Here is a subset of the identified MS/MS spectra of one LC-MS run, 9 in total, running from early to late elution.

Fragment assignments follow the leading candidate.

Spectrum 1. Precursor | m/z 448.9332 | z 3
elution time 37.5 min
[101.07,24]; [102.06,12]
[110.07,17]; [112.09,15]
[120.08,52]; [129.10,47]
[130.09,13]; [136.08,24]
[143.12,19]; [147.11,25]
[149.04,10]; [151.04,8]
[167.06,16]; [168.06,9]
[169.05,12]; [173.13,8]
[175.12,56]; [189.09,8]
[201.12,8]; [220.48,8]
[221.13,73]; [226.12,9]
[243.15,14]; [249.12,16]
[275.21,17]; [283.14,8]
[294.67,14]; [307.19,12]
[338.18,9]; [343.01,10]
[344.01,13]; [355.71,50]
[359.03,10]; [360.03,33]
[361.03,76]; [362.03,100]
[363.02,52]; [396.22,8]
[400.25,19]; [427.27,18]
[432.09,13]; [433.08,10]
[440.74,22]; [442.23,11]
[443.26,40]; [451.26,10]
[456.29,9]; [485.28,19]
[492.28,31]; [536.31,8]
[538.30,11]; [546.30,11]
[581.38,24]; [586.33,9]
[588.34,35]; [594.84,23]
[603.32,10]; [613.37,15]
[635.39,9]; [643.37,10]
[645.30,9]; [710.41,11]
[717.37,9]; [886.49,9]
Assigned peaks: y1 +R = 175.12; y7 2+ = 400.25; y9 2+ +FE = 538.30; y10 2+ +L = 594.84; b4 = 546.30; b5 +G = 603.32; b6 +N = 717.37; y3-NH3 = 427.27; y10-NH3 2+ = 586.33; parent-NH3 3+ = 443.26; imm. E = 102.06; imm. R-NH3 = 112.09; imm. F = 120.08
Candidate peptides:
1) RLFEGNALLRR: confident
Mods: none
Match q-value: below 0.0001
From protein: Small ribosomal subunit protein uS4 (RPS9, P46781)
Organism: Homo sapiens

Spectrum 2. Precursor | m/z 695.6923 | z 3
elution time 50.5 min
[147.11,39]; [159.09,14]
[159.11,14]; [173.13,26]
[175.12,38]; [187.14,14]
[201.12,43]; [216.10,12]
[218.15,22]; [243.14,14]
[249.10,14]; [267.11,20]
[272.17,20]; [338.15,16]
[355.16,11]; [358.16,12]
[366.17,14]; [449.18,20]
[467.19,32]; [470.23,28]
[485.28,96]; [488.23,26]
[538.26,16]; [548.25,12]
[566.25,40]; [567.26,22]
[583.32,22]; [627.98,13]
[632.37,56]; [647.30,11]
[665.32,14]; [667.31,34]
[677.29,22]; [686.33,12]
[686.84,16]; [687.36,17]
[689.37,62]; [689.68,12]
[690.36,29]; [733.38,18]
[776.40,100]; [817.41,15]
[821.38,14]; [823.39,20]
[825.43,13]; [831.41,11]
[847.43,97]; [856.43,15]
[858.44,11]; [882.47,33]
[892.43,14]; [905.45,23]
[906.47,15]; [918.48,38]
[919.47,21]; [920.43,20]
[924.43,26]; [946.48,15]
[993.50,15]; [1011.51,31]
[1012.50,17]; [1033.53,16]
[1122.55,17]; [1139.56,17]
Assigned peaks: y1 +K = 147.11; y2 +A = 218.15; y4 +HD = 470.23; y5 +L = 583.32; y7 +EI = 825.43; y8 +G = 882.47; y9 +E = 1011.51; y10 +Q = 1139.56; b6 = 733.38; b7 +N = 847.43; b8 +V = 946.48; y2-NH3 = 201.12; y9-H2O = 993.50; y10-NH3 = 1122.55; b12-H2O 2+ = 686.33; parent-H2O 3+ = 689.68; internal-LHD = 366.17
Candidate peptides:
1) KQFSLENVQEGEILHDAK: confident
Mods: none
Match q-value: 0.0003
From protein: NEDD4-binding protein 1 (N4BP1, O75113)
Organism: Homo sapiens

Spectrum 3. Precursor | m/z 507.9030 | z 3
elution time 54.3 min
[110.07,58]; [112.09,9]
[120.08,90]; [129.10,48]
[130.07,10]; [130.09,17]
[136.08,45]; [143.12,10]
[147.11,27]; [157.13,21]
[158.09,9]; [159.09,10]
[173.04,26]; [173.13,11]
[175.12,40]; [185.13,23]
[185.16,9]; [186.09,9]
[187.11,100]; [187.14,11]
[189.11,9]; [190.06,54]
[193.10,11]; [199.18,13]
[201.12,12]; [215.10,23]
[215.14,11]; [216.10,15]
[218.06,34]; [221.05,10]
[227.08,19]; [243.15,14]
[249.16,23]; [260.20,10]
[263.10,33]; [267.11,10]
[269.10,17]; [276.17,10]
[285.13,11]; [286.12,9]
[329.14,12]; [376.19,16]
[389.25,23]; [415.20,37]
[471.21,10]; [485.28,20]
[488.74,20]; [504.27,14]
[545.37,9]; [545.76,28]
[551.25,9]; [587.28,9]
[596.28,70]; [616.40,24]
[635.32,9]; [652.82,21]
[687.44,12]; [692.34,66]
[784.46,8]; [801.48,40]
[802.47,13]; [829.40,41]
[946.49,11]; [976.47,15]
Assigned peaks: y1 +R = 175.12; y2 +T = 276.17; y3 +L = 389.25; y4 +D = 504.27; y5 +M = 635.32; y6 +G = 692.34; y7 +H = 829.40; y7 2+ = 415.20; y8 +F = 976.47; y8 2+ = 488.74; y9 2+ +N = 545.76; y10 2+ +T = 596.28; y11 2+ +L = 652.82; b2 +NC = 218.06; y1-NH3 = 158.09; y10-H2O 2+ = 587.28; a2 = 190.06; internal-LT-CO = 187.14; internal-LT = 215.14; internal-TN = 216.10; internal-FH = 285.13; imm. H = 110.07; imm. R-NH3 = 112.09; imm. F = 120.08
Candidate peptides:
1) NCLTNFHGMDLTR: confident
Mods: none
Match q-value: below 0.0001
From protein: Small ribosomal subunit protein eS1 (RPS3A, P61247)
Organism: Homo sapiens

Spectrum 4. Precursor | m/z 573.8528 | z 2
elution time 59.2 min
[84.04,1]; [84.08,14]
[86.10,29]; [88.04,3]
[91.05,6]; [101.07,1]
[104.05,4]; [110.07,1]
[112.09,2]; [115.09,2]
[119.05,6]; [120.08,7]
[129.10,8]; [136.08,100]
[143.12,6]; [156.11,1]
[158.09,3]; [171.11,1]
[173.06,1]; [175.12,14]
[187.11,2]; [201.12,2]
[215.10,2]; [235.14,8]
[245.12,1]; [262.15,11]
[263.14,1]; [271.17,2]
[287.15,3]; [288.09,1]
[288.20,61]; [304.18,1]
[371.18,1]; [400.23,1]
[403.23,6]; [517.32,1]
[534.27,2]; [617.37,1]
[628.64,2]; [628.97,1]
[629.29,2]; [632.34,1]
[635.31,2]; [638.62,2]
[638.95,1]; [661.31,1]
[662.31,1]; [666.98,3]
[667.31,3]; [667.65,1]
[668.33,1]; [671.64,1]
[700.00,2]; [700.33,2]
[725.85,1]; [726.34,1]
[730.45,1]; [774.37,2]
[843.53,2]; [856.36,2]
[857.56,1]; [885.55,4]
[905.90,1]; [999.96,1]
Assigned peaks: y1 +R = 175.12; y2 +S = 262.15; y6 = 730.45; y7 +L = 843.53; b2 +FR = 304.18; b7 = 885.55; y1-NH3 = 158.09; y2-NH3 = 245.12; b2-NH3 = 287.15; b3-NH3 = 400.23; a7 = 857.56; imm. E-H2O = 84.04; imm. L/I = 86.10; imm. R-NH3 = 112.09; imm. F = 120.08
Candidate peptides:
1) FRLILIESR: confident
Mods: none
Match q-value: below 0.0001
From protein: Small ribosomal subunit protein uS15 (RPS13, P62277)
Organism: Homo sapiens

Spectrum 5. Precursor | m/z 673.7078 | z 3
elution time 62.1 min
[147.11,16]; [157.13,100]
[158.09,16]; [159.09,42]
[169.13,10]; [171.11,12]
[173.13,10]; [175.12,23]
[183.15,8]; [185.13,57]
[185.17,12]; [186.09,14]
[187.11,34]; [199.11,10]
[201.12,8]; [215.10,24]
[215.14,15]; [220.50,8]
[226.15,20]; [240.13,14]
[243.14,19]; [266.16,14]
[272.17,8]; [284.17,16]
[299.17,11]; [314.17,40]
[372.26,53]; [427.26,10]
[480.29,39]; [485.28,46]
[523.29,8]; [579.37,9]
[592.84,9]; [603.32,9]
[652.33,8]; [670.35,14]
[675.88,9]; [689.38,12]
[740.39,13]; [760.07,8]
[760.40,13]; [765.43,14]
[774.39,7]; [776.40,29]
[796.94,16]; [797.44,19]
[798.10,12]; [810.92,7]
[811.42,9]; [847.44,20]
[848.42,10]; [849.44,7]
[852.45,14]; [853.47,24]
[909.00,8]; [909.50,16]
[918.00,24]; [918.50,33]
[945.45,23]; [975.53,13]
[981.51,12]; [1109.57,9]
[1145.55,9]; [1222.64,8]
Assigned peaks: y1 +K = 147.11; y2 +H = 284.17; y4 +PV = 480.29; y5 +V = 579.37; y7 +GE = 765.43; y8 +S = 852.45; y9 +E = 981.51; y10 +Q = 1109.57; y11 +L = 1222.64; y12 2+ +K = 675.88; y13 2+ +E = 740.39; y14 2+ +L = 796.94; y15 2+ +L = 853.47; y16 2+ +E = 918.00; b2 +AI = 185.13; b3 +E = 314.17; b4 +L = 427.26; y2-H2O = 266.16; y11-NH3 2+ = 603.32; y16-H2O 2+ = 909.00; y16-NH3 2+ = 909.50; a2 = 157.13; y14 2+ isotope = 797.44; y16 2+ isotope = 918.50
Candidate peptides:
1) AIELLEKLQESGEVPVHK: confident
Mods: none
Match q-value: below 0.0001
From protein: Protein lin-7 homolog A (LIN7A, O14910)
Organism: Homo sapiens

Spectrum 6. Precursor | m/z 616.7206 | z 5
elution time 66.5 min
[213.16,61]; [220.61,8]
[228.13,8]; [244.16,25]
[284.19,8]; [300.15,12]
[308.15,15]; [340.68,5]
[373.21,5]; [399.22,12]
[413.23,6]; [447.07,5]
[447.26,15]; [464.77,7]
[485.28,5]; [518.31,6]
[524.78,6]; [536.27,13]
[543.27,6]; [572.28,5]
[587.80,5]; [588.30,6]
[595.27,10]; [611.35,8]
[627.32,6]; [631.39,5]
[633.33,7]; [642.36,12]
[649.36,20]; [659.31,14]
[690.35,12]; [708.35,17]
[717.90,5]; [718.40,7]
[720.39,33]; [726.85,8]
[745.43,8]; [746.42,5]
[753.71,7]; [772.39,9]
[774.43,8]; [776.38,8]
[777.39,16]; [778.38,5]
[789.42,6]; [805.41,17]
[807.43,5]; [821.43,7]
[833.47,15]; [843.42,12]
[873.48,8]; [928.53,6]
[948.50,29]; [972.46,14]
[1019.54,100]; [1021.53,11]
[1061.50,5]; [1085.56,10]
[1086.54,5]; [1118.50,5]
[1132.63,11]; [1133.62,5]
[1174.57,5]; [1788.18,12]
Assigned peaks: y5 = 572.28; y6 +S = 659.31; y7 +L = 772.39; y8 +A = 843.42; y9 +E = 972.46; y10 +I = 1085.56; y10 2+ = 543.27; y22 3+ = 753.71; b5 = 595.27; b6 +L = 708.35; b7 +L = 821.43; b6-H2O = 690.35
Candidate peptides:
1) SKDTYLLYEGRGPGGSSLLIEALSNSSHK: fairly confident
Mods: none
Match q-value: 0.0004
From protein: Translational activator of cytochrome c oxidase 1 (TACO1, Q9BSH4)
Organism: Homo sapiens

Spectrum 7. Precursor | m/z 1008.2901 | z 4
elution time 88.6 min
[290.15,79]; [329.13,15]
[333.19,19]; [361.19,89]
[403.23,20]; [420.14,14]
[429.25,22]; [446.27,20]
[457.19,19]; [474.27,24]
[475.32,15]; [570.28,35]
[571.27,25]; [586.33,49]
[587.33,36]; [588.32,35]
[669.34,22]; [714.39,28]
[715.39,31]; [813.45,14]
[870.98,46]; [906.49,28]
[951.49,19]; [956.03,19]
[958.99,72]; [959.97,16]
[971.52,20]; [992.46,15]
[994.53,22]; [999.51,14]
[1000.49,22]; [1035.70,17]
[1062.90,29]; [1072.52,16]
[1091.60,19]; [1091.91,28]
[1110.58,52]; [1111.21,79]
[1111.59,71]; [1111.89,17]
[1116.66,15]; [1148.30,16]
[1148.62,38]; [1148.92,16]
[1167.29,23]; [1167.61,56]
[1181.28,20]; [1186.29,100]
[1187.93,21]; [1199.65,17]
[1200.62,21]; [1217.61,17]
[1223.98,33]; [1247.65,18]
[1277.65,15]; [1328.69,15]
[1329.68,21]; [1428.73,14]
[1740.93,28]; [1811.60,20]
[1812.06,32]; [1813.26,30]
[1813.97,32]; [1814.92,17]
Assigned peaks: y4 = 475.32; y10 = 1116.66; y16 = 1740.93; y16 2+ = 870.98; y17 2+ +A = 906.49; y18 2+ +V = 956.03; y21 2+ +SAL = 1091.60; y28 3+ = 994.53; y32 3+ = 1110.58; y33 3+ +L = 1148.30; y34 3+ +G = 1167.29; y35 3+ +G = 1186.29; y36 3+ +L = 1223.98; y37 3+ +A = 1247.65; b3 +AAF = 290.15; b4 +A = 361.19; b5 +L = 474.27; b7 +GG = 588.32; y15-H2O 2+ = 813.45; b20-NH3 2+ = 959.97; b28-H2O 2+ = 1329.68; a4 = 333.19; a5 = 446.27; internal-AFAL = 403.23
Candidate peptides:
1) AAFALGGLGSGFASNREELSALVAPAFAHTSQVLVDKSLK: fairly confident
Mods: none
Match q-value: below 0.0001
From protein: Multifunctional protein CAD (CAD, P27708)
Organism: Homo sapiens

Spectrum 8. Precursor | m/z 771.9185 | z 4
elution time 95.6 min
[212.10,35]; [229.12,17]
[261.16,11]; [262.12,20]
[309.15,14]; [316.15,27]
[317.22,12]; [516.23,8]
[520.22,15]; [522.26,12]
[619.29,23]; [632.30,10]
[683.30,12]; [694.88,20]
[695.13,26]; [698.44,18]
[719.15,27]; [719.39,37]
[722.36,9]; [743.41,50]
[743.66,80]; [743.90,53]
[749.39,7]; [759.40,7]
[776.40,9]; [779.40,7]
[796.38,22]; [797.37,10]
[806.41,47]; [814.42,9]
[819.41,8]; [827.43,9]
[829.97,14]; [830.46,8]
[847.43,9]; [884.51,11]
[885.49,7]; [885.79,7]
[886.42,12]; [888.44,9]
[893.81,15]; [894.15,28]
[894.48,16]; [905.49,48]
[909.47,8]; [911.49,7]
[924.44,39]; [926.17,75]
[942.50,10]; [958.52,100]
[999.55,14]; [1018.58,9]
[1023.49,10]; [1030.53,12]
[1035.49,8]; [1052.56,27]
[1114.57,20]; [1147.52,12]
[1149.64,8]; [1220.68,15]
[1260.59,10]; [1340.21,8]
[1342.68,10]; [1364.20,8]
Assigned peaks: y3 +AVK = 317.22; y9 = 1018.58; y10 +M = 1149.64; y11 +A = 1220.68; y15 2+ = 829.97; y18 2+ +PEL = 999.55; y23 2+ = 1340.21; y23 3+ = 893.81; y24 3+ +P = 926.17; y25 3+ +P = 958.52; b3 +GGP = 212.10; b4 +P = 309.15
Candidate peptides:
1) GGPPPPNWRQPELPEVIAMLGFRLDAVK: fairly confident
Mods: none
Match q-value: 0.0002
From protein: Catenin delta-1 (CTNND1, O60716)
Organism: Homo sapiens
Likely interfering peptide: VEGTEPTTAFNLFVGNLNFNK [z=3] - b2 = 229.12; y2 = 261.16; b5 = 516.23; y4 = 522.26; y6 = 749.39; y7 = 806.41; b11 = 1147.52

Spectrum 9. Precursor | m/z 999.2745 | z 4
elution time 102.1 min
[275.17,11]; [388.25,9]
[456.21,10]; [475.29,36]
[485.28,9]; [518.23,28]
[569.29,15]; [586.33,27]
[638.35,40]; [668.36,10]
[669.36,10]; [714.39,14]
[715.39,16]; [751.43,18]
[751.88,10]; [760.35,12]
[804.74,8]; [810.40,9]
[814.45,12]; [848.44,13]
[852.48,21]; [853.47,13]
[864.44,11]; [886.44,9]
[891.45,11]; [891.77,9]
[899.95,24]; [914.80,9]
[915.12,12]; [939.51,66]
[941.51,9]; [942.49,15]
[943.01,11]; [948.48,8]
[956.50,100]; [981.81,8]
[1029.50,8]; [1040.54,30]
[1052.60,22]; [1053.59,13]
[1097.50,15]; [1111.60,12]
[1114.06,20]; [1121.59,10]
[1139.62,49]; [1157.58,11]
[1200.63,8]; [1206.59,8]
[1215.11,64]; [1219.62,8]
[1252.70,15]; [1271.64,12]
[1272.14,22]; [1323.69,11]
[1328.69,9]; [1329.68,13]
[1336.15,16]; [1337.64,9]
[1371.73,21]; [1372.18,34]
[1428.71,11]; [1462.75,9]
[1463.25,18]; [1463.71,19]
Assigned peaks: y2 +QK = 275.17; y3 +L = 388.25; y4 +S = 475.29; y5 +Y = 638.35; y6 +L = 751.43; y7 +T = 852.48; y8 +S = 939.51; y9 +L = 1052.60; y10 +S = 1139.62; y11 +L = 1252.70; b13 2+ = 751.88; b15 2+ +PQ = 864.44; b16 2+ +A = 899.95; b17 2+ +L = 956.50; b19 2+ +PA = 1040.54; b20 2+ +F = 1114.06; b21 2+ +S = 1157.58; b22 2+ +D = 1215.11; b22 3+ = 810.40; b23 2+ +L = 1271.64; b24 2+ +E = 1336.15; b25 3+ +A = 914.80; b16-NH3 2+ = 891.45; b22-NH3 2+ = 1206.59; b27-H2O 2+ = 1462.75; b27-NH3 2+ = 1463.25; internal-PAFSD = 518.23; b23 2+ isotope = 1272.14
Candidate peptides:
1) LQEELERLHAGPEPQALPAFSDLEALSLSTLYSLQK: confident
Mods: none
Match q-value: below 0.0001
From protein: RING finger protein unkempt homolog (UNK, Q9C0B0)
Organism: Homo sapiens

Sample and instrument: The origin of the sample is Homo sapiens. Proteolysis: trypsin. Fragmentation: HCD; instrument: Q Exactive HF-X.